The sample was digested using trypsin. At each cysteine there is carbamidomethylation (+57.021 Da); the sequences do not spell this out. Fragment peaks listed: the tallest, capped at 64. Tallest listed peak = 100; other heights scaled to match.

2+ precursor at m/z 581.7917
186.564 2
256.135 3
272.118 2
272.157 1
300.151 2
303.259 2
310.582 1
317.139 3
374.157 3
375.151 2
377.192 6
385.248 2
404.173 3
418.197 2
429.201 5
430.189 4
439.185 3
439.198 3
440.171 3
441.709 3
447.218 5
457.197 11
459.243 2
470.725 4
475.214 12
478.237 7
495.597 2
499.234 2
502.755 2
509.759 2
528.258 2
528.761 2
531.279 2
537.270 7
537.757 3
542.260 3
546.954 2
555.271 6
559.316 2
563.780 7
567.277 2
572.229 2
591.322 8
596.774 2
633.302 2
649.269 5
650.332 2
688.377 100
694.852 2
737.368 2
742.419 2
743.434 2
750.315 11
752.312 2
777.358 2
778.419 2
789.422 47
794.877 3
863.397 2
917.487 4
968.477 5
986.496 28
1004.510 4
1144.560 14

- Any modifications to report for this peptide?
  No modification to report.

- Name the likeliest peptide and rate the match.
  - ASSQTPLTAMR, 99%

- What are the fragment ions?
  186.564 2 ?
256.135 3 ?
272.118 2 ?
272.157 1 ?
300.151 2 ?
303.259 2 ?
310.582 1 ?
317.139 3 ?
374.157 3 b4
375.151 2 ?
377.192 6 y3
385.248 2 ?
404.173 3 internal-SSQT
418.197 2 ?
429.201 5 ?
430.189 4 ?
439.185 3 ?
439.198 3 ?
440.171 3 ?
441.709 3 ?
447.218 5 a5
457.197 11 b5-H2O
459.243 2 y8^2
470.725 4 ?
475.214 12 b5
478.237 7 y4
495.597 2 ?
499.234 2 ?
502.755 2 y9^2
509.759 2 ?
528.258 2 ?
528.761 2 ?
531.279 2 ?
537.270 7 y10-H2O^2
537.757 3 y10-NH3^2
542.260 3 ?
546.954 2 ?
555.271 6 ?
559.316 2 ?
563.780 7 ?
567.277 2 ?
572.229 2 ?
591.322 8 y5
596.774 2 ?
633.302 2 ?
649.269 5 ?
650.332 2 ?
688.377 100 y6
694.852 2 ?
737.368 2 ?
742.419 2 ?
743.434 2 ?
750.315 11 ?
752.312 2 ?
777.358 2 ?
778.419 2 ?
789.422 47 y7
794.877 3 ?
863.397 2 ?
917.487 4 y8
968.477 5 ?
986.496 28 y9-H2O
1004.510 4 y9
1144.560 14 ?

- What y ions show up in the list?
  y3, y4, y5, y6, y7, y8 and y9.

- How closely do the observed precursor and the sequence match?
  By calculation the m/z is 581.7979, which means an error of -10.6 ppm.